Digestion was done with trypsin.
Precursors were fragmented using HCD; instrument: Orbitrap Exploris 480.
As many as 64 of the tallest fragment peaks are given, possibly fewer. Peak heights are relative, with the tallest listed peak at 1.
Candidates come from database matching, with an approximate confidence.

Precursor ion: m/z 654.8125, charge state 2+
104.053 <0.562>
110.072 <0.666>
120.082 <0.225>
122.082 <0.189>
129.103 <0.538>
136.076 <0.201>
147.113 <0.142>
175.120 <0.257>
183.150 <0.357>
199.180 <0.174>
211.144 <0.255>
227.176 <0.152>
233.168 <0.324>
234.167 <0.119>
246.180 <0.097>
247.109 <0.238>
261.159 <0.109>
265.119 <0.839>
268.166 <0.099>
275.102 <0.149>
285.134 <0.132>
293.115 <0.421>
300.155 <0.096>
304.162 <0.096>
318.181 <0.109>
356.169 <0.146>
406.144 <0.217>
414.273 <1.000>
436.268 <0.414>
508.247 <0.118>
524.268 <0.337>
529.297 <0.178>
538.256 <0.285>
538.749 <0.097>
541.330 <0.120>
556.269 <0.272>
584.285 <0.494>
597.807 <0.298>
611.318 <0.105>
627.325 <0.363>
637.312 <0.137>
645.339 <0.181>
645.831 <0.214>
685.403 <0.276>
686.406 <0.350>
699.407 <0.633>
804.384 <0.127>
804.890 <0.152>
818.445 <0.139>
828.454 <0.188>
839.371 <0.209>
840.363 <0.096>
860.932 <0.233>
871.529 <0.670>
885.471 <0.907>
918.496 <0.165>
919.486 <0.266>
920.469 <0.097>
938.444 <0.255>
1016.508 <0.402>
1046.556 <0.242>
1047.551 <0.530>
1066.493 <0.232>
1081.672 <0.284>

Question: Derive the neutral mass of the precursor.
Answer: Multiplying (m/z − 1.00728) by 2 gives a neutral mass of 1307.610 Da.

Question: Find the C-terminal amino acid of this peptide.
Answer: Lysine, symbol K.

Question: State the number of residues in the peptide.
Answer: The peptide has 12 residues.

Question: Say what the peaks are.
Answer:
147.113	y1 +K
246.180	y2 +V
414.273	y4 +PA
529.297	y5 +D
699.407	y7 +GI
828.454	y8 +E
885.471	y9 +G
1016.508	y10 +M
293.115	b2 +EY
129.103	y1-H2O
275.102	b2-H2O
406.144	b3-H2O
265.119	a2
268.166	internal PAV
300.155	internal EGI
104.053	imm M
136.076	imm Y

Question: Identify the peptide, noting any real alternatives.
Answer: EYMGEGIDPAVK - 99%

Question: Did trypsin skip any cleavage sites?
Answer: There are none.

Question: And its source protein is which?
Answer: Glutamyl-tRNA(Gln) amidotransferase subunit A (gatA, A0A1M6ITT8, Desulfofundulus thermosubterraneus), residues 267 to 278.

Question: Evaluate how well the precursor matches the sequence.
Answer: The calculated m/z equals 654.8107; accordingly, the error equals +2.8 ppm.